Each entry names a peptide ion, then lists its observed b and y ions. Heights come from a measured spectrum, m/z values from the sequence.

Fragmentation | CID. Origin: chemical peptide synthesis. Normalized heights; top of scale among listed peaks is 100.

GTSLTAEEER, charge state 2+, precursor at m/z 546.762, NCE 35
159.076  1 <b_2>
175.119  3 <y_1>
246.108  2 <b_3>
304.162  12 <y_2>
317.146  1 <y_5++>
359.193  12 <b_4>
367.669  2 <y_6++>
424.211  11 <y_7++>
433.204  18 <y_3>
460.240  30 <b_5>
467.727  30 <y_8++>
518.251  2 <y_9++>
531.277  16 <b_6>
562.247  42 <y_4>
633.284  69 <y_5>
660.320  7 <b_7>
734.332  100 <y_6>
789.362  7 <b_8>
847.416  12 <y_7>
918.405  5 <b_9>
934.448  20 <y_8>

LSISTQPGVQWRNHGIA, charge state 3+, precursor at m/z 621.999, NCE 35
199.113  1 <y_4++>
201.123  7 <b_2>
203.139  1 <y_2>
256.135  1 <y_5++>
260.160  1 <y_3>
314.207  2 <b_3>
334.185  1 <y_6++>
397.219  1 <y_4>
401.239  4 <b_4>
427.225  1 <y_7++>
491.254  2 <y_8++>
502.287  1 <b_5>
569.299  2 <y_10++>
617.826  1 <y_11++>
630.346  1 <b_6>
667.363  1 <y_6>
677.367  1 <b_12++>
681.855  15 <y_12++>
727.398  1 <b_7>
732.379  38 <y_13++>
734.389  1 <b_13++>
775.895  98 <y_14++>
784.420  1 <b_8>
802.918  1 <b_14++>
832.437  100 <y_15++>
853.443  1 <y_7>
875.953  29 <y_16++>
883.488  1 <b_9>
887.971  1 <b_16++>
981.501  1 <y_8>
1234.644  1 <y_11>

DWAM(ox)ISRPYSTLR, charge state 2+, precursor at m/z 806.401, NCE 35
288.203  1 <y_2>
302.114  2 <b_2>
373.151  2 <b_3>
389.251  1 <y_3>
476.283  1 <y_4>
487.232  1 <b_8++>
490.270  1 <y_8++>
520.186  2 <b_4>
546.812  2 <y_9++>
612.279  1 <b_10++>
620.329  1 <y_10++>
633.270  1 <b_5>
639.346  1 <y_5>
662.803  22 <b_11++>
719.345  2 <b_12++>
720.302  1 <b_6>
736.399  10 <y_6>
748.888  100 <y_12++>
876.403  3 <b_7>
892.500  1 <y_7>
973.456  1 <b_8>
979.532  1 <y_8>
1092.616  1 <y_9>
1136.519  1 <b_9>
1223.551  1 <b_10>
1239.651  1 <y_10>
1324.599  1 <b_11>
1437.683  4 <b_12>

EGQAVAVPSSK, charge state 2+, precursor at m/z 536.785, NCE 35
187.071  1 <b_2>
234.145  1 <y_2>
259.153  1 <y_5++>
294.671  1 <y_6++>
315.130  6 <b_3>
321.177  1 <y_3>
344.205  1 <y_7++>
379.724  1 <y_8++>
386.167  8 <b_4>
418.230  95 <y_4>
443.753  5 <y_9++>
472.264  1 <y_10++>
485.235  26 <b_5>
517.298  32 <y_5>
556.273  11 <b_6>
588.335  100 <y_6>
655.341  30 <b_7>
687.404  24 <y_7>
752.394  1 <b_8>
758.441  20 <y_8>
839.426  1 <b_9>
886.499  1 <y_9>
926.458  2 <b_10>
943.521  1 <y_10>

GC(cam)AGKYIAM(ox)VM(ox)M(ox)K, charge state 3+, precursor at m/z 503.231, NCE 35
147.113  1 <y_1>
218.059  10 <b_2>
221.095  1 <y_3++>
270.630  1 <y_4++>
289.096  6 <b_3>
294.148  1 <y_2>
319.142  1 <b_6++>
344.147  3 <y_5++>
346.118  1 <b_4>
375.684  3 <b_7++>
379.666  6 <y_6++>
411.202  3 <b_8++>
436.208  1 <y_7++>
441.184  5 <y_3>
474.213  2 <b_5>
484.720  11 <b_9++>
517.740  1 <y_8++>
534.254  3 <b_10++>
540.252  5 <y_4>
581.787  3 <y_9++>
607.772  1 <b_11++>
610.298  38 <y_10++>
637.276  2 <b_6>
645.816  100 <y_11++>
681.290  3 <b_12++>
687.287  5 <y_5>
725.832  1 <y_12++>
750.360  3 <b_7>
758.325  5 <y_6>
821.397  2 <b_8>
871.409  1 <y_7>
968.433  1 <b_9>
1034.472  1 <y_8>
1067.501  1 <b_10>

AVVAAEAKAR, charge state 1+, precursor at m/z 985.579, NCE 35
341.218  9 <b_4>
374.251  5 <y_3>
412.255  9 <b_5>
445.288  82 <y_4>
541.298  27 <b_6>
574.331  5 <y_5>
612.335  33 <b_7>
645.368  8 <y_6>
716.405  12 <y_7>
740.430  13 <b_8>
811.467  100 <b_9>
815.473  9 <y_8>
914.542  2 <y_9>

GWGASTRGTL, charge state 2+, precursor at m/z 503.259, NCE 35
233.150  1 <y_2>
244.108  38 <b_2>
274.164  1 <y_5++>
290.171  3 <y_3>
301.130  13 <b_3>
353.198  1 <y_7++>
372.167  25 <b_4>
381.709  4 <y_8++>
437.712  32 <b_9++>
446.272  16 <y_4>
459.199  10 <b_5>
474.749  5 <y_9++>
547.320  20 <y_5>
560.246  2 <b_6>
634.352  56 <y_6>
705.389  15 <y_7>
716.347  9 <b_7>
762.410  100 <y_8>
773.369  2 <b_8>
874.417  10 <b_9>
948.490  1 <y_9>